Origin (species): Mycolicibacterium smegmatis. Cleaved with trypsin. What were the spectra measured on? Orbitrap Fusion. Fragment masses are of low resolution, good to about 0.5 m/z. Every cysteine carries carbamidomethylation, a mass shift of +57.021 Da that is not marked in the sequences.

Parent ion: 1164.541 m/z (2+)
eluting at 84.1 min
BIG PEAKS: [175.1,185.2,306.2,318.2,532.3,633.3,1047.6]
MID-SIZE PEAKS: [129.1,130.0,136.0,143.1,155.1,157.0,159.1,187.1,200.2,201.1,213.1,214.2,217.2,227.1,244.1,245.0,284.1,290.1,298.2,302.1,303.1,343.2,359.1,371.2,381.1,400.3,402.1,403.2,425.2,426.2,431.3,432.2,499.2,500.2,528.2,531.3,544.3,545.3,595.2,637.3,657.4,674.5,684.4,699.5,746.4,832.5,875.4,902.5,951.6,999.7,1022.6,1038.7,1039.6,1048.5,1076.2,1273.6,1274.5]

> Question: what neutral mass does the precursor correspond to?
It comes to 2327.067 Da, via (m/z − 1.00728) × 2.

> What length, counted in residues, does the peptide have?
Residue count: 20.

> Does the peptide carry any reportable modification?
No, none.

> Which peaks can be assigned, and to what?
ion	m/z
y1 +R	175.1
y2 +M	306.2
y4 +PE	532.3
y5 +T	633.3
y6 +I	746.4
y7 +E	875.4
y8 +F	1022.6
y11 +GGH	1273.6
y14^2 +NEF	832.5
y18^2	1047.6
y1-18	157.0
b2-18	217.2
b4-18	371.2
y11^2 or a6	637.3
y11 13C	1274.5

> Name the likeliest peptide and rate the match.
YAPGYLNEFGGHFEITPEMR, 0.99

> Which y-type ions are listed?
y1, y2, y4, y5, y6, y7, y8, y11, y14 and y18.